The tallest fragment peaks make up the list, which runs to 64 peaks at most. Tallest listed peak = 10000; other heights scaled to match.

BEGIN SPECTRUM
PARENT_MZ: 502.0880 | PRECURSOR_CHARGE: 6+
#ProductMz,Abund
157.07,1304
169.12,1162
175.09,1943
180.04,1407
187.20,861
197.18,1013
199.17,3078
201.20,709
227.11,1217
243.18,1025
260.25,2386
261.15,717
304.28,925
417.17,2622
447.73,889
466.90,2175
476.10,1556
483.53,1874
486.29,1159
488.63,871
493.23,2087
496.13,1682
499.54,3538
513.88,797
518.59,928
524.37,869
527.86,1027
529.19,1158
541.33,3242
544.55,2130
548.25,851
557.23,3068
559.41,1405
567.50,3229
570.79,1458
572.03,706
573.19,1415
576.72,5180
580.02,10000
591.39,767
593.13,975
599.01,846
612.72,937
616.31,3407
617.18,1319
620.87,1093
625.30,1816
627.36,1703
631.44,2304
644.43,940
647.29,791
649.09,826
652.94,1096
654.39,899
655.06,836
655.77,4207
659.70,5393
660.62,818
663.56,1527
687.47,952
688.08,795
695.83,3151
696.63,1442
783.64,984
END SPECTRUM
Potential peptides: unidentified
Neutral mass: 3006.484 Da

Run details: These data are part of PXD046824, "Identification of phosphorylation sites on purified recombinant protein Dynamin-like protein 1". Sample species: Homo sapiens. Sample conditions: material: purified recombinant Drp1 protein; extract: in-gel trypsin digest. MS used: Orbitrap Fusion. Fragment m/z values are accurate only to about 0.5.